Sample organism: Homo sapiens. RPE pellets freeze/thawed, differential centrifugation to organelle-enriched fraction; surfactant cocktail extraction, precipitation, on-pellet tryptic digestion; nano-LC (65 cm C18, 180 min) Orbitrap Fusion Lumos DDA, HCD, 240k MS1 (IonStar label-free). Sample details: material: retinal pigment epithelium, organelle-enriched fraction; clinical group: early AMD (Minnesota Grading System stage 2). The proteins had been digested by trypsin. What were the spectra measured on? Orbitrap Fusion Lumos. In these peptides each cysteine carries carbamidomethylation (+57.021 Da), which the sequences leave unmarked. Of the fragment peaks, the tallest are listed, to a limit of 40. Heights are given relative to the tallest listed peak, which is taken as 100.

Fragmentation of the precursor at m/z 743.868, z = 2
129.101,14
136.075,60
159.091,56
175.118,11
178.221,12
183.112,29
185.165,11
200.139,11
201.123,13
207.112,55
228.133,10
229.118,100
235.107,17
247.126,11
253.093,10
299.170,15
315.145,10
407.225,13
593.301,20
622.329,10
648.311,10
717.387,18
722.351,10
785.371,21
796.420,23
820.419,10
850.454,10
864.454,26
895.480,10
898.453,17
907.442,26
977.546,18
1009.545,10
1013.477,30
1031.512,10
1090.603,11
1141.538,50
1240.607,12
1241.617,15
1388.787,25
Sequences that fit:
* AYWQVHLDQVEV | 0.99
Mods: none
Matched intensity: 57%
Backbone bonds with an ion: 7 of 11
Species: Homo sapiens
Cleavage: one end was not made by the enzyme
What each peak is: 247.126 (y2+) | 235.107 (b2+) | 648.311 (b5+) | 785.371 (b6+) | 898.453 (b7+) | 1013.477 (b8+) | 1141.538 (b9+) | 1240.607 (b10+) | 229.118 (y2-H2O+) | 207.112 (a2+) | 200.139 (int(QV-CO)) | 228.133 (int(QV)) | 315.145 (int(WQ)) | 136.075 (imm Y) | 159.091 (imm W) | 1241.617 (b10+ 13C)